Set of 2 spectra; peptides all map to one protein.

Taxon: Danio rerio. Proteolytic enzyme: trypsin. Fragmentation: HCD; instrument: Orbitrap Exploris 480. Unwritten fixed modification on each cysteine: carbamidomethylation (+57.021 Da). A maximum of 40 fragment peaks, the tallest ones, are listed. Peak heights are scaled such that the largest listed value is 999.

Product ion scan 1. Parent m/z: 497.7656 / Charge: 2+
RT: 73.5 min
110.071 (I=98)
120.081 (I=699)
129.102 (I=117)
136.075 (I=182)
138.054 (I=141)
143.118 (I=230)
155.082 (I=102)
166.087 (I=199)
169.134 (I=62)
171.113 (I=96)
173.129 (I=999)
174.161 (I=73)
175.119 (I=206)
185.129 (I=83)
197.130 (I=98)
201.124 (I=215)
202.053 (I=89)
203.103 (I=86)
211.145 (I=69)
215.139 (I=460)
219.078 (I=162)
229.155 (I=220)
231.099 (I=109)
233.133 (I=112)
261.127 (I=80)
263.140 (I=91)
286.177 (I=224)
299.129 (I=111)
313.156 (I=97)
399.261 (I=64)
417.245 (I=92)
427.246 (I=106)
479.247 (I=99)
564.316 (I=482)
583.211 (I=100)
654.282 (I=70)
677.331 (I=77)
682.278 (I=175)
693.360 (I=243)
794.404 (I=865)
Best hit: SLTEFIER (0.99)
Peak labels: 120.081 immonium F, 173.129 a2, 175.119 y1, 197.130 internal LT-H2O, 201.124 b2, 203.103 internal TE-CO, 215.139 internal LT, 231.099 internal TE, 417.245 y3, 564.316 y4, 693.360 y5, 794.404 y6

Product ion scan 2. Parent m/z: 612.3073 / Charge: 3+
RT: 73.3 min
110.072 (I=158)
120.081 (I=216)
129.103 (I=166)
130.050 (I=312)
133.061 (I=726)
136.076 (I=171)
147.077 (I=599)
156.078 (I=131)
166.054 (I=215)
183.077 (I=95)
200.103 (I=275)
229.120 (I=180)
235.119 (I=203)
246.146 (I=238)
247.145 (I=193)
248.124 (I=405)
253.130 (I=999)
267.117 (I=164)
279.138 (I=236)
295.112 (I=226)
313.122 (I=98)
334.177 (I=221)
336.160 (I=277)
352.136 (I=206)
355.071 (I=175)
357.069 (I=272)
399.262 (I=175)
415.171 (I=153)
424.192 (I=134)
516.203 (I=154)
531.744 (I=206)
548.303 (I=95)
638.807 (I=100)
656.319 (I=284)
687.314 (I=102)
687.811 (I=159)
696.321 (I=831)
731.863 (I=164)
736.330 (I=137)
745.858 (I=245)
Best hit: YNHLQPGDHLTDVVLN (0.99)
Peak labels: 110.072 immonium H, 133.061 y1, 136.076 immonium Y, 229.120 y2-NH3, 246.146 y2, 415.171 b3, 531.744 b9²⁺, 638.807 b11²⁺, 656.319 b5, 687.314 b12-H2O²⁺, 687.811 b12-NH3²⁺, 696.321 b12²⁺, 745.858 b13²⁺

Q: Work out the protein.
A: Lysine--tRNA ligase isoform X1 (kars1, A0AC58FXH6).

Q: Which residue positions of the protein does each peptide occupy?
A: SLTEFIER (117-124), YNHLQPGDHLTDVVLN (125-140).

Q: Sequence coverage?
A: The peptides include 24 of the 602 residues of the protein (4%).